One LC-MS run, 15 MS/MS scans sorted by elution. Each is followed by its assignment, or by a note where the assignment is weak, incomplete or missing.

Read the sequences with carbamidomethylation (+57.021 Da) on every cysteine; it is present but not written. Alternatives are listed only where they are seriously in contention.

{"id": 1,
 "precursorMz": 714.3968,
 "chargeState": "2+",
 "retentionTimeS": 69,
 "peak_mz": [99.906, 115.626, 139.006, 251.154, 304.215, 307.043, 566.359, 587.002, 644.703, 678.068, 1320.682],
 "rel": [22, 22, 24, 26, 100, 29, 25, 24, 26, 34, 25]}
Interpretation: LHRYLGQGERAK (very low, 30%)
Observed mass: 1426.779 Da
Fragment annotation:
* 251.154 = b2+

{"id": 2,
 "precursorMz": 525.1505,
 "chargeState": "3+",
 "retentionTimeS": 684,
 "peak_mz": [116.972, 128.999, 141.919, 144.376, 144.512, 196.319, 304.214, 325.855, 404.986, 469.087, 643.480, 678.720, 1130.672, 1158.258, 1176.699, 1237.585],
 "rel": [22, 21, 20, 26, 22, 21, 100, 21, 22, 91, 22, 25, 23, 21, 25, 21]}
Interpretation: no confident match
Observed mass: 1572.430 Da

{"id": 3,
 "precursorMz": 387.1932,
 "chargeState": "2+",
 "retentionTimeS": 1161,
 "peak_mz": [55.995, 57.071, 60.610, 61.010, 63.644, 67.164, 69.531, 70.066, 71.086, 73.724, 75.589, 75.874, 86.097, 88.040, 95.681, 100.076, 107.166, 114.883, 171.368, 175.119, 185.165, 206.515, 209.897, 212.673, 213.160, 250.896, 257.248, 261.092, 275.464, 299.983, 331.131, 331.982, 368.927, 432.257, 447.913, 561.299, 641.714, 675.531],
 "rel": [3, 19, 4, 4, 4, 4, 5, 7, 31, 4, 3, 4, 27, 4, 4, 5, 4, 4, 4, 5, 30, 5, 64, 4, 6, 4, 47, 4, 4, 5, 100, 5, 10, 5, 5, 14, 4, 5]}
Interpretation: [-17.0265]-QTDTVAR (very low, 25%)
Observed mass: 772.372 Da
Fragment annotation:
* 175.119 = y1+
* 561.299 = y5+
* 88.040 = immonium D

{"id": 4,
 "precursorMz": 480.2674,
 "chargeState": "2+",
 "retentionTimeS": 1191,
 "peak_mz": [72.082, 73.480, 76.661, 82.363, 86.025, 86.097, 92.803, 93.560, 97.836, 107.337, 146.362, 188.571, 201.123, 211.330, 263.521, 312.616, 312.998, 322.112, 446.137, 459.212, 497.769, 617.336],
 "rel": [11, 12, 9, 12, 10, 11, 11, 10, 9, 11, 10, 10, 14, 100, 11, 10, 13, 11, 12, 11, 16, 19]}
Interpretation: unassigned
Observed mass: 958.520 Da

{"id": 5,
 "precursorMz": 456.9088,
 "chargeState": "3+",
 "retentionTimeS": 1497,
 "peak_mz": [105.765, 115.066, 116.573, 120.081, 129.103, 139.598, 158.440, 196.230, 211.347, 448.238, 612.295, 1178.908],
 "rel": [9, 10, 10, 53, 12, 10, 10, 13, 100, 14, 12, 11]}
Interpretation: NIIHGSDAIETAK (low, 60%)
Observed mass: 1367.705 Da
Fragment annotation:
* 448.238 = y4+
* 129.103 = y1-H2O+

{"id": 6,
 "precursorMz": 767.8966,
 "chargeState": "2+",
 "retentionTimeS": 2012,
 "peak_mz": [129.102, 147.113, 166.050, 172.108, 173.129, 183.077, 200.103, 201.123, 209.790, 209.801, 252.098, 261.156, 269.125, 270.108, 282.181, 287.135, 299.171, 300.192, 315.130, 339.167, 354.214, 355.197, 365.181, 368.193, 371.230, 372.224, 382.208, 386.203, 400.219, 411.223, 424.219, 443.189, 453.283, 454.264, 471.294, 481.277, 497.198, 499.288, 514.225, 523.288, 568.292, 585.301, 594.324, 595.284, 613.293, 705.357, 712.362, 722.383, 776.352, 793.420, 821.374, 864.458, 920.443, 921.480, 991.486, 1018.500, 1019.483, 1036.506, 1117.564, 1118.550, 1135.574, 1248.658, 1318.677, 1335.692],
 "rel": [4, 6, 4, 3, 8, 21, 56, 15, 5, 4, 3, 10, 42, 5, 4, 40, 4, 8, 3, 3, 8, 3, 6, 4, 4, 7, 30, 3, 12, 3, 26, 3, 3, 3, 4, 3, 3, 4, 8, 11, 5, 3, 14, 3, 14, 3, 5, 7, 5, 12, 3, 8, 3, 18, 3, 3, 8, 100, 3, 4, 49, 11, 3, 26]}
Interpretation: none found
Observed mass: 1533.779 Da

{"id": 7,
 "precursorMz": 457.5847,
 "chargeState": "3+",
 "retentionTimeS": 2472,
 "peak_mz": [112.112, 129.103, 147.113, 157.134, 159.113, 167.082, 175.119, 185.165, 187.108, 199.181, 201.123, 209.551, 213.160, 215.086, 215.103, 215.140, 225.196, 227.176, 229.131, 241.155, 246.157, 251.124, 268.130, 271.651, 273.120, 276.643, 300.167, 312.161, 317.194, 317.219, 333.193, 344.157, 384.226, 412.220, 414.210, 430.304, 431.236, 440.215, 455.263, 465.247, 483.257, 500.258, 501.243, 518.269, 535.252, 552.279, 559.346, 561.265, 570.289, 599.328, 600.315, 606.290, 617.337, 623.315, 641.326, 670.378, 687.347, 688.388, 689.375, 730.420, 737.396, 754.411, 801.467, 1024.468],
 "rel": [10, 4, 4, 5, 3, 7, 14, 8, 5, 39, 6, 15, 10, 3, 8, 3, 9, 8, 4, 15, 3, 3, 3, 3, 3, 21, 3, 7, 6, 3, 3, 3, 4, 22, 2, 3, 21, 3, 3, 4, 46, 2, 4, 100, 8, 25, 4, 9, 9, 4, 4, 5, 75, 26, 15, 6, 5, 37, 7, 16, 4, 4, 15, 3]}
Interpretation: not identified
Observed mass: 1369.732 Da

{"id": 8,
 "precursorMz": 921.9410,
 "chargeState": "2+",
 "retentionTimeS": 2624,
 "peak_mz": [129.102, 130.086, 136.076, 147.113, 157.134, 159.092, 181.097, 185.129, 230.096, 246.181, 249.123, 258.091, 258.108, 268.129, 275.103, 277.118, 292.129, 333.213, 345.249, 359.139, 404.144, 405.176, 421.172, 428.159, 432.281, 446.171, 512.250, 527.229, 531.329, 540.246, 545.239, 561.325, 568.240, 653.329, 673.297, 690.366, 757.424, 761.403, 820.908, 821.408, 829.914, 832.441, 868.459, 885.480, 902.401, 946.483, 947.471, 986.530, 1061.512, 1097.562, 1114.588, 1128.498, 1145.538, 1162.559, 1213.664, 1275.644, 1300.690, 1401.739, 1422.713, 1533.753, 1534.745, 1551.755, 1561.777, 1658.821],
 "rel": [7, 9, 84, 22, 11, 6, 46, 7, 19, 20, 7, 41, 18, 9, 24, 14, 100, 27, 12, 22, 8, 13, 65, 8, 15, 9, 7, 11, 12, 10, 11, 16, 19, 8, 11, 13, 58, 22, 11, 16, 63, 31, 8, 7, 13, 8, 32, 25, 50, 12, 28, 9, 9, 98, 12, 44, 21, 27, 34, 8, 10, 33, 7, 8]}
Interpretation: no confident match
Observed mass: 1841.867 Da

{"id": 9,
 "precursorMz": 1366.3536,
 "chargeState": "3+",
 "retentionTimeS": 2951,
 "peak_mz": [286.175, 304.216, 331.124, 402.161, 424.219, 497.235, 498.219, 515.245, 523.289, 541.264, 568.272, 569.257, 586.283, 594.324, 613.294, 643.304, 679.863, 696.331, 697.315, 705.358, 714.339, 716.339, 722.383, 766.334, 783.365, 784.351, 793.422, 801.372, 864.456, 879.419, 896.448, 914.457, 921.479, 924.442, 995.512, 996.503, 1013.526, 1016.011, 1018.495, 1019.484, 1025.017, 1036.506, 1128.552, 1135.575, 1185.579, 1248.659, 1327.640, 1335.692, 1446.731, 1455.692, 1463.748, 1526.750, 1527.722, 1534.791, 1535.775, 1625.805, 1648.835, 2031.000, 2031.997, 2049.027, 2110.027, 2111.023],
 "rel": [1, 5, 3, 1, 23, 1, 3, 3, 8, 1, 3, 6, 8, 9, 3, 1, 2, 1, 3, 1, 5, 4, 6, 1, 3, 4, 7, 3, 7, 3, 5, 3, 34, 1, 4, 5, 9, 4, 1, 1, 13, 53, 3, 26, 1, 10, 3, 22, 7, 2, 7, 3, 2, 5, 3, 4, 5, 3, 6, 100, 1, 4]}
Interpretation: not identified
Observed mass: 4096.039 Da

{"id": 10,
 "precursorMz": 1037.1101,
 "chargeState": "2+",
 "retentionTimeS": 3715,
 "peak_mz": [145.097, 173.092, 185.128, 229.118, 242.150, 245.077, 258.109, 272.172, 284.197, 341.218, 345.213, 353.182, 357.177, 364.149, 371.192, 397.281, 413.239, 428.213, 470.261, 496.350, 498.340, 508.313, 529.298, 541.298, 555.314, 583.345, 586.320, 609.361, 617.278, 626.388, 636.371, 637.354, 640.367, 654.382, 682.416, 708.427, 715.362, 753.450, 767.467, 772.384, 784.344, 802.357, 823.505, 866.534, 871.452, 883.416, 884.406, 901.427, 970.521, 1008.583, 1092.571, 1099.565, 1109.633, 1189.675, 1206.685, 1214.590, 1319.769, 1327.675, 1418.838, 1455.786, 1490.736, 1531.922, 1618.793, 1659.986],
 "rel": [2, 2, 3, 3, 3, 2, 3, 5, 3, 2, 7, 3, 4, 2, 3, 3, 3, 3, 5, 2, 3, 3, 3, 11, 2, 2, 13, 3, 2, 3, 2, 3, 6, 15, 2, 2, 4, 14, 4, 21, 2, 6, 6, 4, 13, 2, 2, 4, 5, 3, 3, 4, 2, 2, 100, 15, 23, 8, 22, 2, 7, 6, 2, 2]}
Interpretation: no confident match
Observed mass: 2072.206 Da

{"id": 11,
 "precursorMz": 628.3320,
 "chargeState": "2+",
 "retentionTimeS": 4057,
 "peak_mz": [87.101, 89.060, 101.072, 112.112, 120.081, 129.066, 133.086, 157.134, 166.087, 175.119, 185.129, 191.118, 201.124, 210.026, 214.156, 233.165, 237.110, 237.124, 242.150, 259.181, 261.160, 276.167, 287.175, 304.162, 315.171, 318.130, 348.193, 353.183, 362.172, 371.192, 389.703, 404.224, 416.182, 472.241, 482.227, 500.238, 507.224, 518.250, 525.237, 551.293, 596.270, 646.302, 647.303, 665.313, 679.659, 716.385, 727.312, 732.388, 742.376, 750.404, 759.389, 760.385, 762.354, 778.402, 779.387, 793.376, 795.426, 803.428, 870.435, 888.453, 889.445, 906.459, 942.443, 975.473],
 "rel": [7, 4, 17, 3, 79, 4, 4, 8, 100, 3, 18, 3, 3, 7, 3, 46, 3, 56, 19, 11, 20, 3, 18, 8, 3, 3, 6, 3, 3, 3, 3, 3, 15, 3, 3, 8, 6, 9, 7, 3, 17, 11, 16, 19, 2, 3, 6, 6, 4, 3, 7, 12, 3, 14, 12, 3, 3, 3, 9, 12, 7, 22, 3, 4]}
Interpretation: unknown
Observed mass: 1254.649 Da

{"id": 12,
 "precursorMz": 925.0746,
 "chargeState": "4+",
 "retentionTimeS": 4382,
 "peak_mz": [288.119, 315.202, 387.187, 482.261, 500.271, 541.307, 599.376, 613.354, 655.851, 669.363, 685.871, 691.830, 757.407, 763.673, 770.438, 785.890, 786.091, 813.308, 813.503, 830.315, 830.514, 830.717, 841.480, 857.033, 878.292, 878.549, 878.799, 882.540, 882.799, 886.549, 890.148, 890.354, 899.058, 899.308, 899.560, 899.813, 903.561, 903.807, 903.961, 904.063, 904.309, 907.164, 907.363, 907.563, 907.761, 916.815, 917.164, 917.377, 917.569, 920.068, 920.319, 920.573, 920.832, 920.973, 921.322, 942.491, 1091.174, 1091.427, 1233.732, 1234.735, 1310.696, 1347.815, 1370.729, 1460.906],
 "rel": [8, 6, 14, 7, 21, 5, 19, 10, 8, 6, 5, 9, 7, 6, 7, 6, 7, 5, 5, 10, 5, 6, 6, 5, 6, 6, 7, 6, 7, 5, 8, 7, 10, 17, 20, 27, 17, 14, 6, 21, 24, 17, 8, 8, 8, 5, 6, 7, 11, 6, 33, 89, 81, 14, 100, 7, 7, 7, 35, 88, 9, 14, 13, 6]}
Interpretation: none found
Observed mass: 3696.269 Da

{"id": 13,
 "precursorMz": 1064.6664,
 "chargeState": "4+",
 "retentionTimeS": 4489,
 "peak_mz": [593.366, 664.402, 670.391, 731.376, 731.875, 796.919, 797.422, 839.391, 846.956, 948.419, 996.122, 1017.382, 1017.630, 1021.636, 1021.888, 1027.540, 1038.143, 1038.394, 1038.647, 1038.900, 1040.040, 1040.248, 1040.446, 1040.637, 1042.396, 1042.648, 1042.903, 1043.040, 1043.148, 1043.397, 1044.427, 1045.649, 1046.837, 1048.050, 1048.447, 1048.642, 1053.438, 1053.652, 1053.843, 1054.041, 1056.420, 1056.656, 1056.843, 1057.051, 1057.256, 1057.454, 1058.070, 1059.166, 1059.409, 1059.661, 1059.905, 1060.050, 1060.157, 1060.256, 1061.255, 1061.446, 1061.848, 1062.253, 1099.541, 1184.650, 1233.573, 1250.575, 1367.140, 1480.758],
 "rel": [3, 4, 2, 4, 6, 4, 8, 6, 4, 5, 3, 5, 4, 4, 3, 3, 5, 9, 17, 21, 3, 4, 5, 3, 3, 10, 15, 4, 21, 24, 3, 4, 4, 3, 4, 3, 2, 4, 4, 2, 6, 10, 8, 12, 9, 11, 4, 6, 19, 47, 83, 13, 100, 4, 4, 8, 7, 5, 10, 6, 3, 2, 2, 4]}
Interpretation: no confident match
Observed mass: 4254.636 Da

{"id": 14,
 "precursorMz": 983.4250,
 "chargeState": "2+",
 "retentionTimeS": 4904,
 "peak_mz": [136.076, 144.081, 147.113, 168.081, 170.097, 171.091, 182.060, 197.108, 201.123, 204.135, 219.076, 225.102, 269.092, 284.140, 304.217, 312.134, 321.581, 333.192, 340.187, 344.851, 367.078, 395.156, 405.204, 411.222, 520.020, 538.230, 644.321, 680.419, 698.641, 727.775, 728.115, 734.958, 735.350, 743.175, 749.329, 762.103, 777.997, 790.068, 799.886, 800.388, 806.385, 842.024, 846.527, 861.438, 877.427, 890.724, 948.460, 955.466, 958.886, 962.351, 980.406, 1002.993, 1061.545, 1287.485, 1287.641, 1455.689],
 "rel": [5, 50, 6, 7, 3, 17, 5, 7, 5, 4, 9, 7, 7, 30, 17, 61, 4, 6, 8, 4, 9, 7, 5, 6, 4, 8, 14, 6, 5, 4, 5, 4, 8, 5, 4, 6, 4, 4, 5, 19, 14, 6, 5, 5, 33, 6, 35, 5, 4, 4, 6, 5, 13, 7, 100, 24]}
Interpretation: not identified
Observed mass: 1964.835 Da

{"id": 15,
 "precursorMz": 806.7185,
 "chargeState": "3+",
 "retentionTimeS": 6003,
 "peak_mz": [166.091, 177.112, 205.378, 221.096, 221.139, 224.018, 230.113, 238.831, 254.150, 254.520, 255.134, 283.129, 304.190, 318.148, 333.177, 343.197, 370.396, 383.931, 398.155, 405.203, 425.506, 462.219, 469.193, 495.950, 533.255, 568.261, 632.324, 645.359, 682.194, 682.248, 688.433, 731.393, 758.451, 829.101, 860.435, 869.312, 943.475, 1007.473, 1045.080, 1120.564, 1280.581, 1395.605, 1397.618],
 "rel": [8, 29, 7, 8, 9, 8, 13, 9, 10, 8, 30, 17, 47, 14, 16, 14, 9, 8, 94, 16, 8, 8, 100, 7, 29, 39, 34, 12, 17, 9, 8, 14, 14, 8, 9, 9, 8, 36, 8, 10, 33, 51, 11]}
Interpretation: no peptide assigned
Observed mass: 2417.134 Da

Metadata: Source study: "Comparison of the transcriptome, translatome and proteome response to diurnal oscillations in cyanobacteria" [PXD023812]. The specimen is from Synechocystis sp. PCC 6803 substr. GT-I. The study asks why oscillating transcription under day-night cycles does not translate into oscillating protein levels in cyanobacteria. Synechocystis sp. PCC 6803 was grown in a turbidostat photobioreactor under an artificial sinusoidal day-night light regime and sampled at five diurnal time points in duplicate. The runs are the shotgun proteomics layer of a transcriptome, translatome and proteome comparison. The sample: strain: PCC 6803 substrain GT-I; material: cells; medium: BG-11; setting: turbidostat photobioreactor, artificial day-night light regime, 7% CO2. Enzyme: trypsin. Recorded with HCD fragmentation (instrument: Q Exactive HF).